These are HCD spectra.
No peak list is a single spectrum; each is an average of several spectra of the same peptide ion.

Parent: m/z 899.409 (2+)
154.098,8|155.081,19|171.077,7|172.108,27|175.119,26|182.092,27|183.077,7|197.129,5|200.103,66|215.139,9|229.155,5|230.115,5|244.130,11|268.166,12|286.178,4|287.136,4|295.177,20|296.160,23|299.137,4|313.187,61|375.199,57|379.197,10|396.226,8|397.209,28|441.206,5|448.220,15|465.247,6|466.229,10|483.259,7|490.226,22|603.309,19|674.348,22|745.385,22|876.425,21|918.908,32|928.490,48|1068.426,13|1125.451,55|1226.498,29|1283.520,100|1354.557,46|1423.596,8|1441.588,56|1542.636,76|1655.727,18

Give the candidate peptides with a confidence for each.
#1 QAITSAGTGC(+31.99)MAALDAER [fairly high, 95%]

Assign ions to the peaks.
175.119 -> y1, 375.199 -> y3, 490.226 -> y4, 603.309 -> y5, 674.348 -> y6, 745.385 -> y7, 876.425 -> y8, 200.103 -> b2, 313.187 -> b3, 287.136 -> y2-17, 182.092 -> b2-18, 183.077 -> b2-17, 295.177 -> b3-18, 296.160 -> b3-17, 396.226 -> b4-18, 397.209 -> b4-17, 483.259 -> b5-18, 172.108 -> a2, 197.129 -> int IT-18, 215.139 -> int IT, 230.115 -> int AGT, 268.166 -> int AIT-18, 286.178 -> int AIT